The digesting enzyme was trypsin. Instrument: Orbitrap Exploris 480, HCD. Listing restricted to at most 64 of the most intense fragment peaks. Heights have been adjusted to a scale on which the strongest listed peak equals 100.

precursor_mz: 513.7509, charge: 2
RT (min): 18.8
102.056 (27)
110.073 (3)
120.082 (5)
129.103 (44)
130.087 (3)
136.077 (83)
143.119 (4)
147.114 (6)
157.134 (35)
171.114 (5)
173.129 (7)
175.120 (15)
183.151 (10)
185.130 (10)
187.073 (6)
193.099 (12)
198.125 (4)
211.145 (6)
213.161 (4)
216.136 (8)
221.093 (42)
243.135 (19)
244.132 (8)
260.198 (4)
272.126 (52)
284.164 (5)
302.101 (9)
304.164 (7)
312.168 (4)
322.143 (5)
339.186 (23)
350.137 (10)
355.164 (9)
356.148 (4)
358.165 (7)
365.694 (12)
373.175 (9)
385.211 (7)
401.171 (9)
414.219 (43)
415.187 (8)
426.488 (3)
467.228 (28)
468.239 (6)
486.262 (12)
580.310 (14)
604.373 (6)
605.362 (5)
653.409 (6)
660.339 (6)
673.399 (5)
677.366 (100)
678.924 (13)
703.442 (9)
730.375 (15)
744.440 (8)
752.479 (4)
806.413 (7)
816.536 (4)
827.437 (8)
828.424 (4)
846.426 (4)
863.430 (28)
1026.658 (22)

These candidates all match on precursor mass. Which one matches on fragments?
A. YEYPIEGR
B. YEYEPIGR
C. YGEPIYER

Candidate C. In terms of matched b and y ions, the counts are 2 for A, 2 for B and 10 for C.

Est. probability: 0.99
Explained peaks:
* 175.120 = y1
* 304.164 = y2
* 467.228 = y3
* 580.310 = y4
* 677.366 = y5
* 339.186 = y5++
* 806.413 = y6
* 863.430 = y7
* 221.093 = b2
* 350.137 = b3
* 660.339 = y5-NH3
* 193.099 = a2
* 322.143 = a3
* 183.151 = internal-PI-CO
* 187.073 = internal-GE
* 211.145 = internal-PI
* 102.056 = imm(E)
* 136.077 = imm(Y)